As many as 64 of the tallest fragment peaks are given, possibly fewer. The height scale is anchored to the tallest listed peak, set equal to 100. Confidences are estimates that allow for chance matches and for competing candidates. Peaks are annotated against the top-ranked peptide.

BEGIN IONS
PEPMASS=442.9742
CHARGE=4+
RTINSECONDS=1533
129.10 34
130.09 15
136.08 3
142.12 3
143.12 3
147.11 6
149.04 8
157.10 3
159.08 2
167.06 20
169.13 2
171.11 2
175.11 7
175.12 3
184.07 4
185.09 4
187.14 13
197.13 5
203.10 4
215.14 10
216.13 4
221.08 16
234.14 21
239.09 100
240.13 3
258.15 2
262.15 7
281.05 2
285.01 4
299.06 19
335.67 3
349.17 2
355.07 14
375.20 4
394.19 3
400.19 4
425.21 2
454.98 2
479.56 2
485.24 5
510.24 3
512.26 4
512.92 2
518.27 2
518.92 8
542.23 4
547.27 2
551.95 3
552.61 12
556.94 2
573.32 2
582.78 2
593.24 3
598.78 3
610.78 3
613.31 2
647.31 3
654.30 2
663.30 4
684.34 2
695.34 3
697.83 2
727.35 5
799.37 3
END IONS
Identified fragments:
147.11,y1 +K
234.14,y2 +S
349.17,y3 +D
593.24,y5 +ED
425.21,y7²⁺ +QK
542.23,y9²⁺ +SM(ox)
598.78,y10²⁺ +I
663.30,y11²⁺ +E
727.35,y12²⁺ +K
485.24,y12³⁺
203.10,b2 +TT
573.32,b5 +IKE
129.10,y1-H2O
130.09,y1-NH3
216.13,y2-H2O
510.24,y9-CH4SO²⁺
654.30,y11-H2O²⁺
185.09,b2-H2O
175.11,a2
Candidate peptides:
1) TTIKEISM(ox)QKEDDSK [99%]
Modified residues: oxidation on M8 | Theoretical neutral mass: 1767.8560 Da | Mass error: +6.6 ppm | Backbone bonds with an ion: 10 of 14 | Source protein: Desmoplakin (DSP, P15924) | Protein's organism: Homo sapiens | Order not fixed by the main ion series: S7-M8, Q9-K10, E11-D12

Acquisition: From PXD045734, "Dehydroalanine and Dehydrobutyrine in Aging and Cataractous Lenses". The origin of the sample is Homo sapiens. Sample details: material: lens fiber cells; extract: urea-insoluble fraction; lens region: cortex. The peptides come from proteins digested with trypsin. Fragmentation was carried out by HCD, with Q Exactive as the instrument.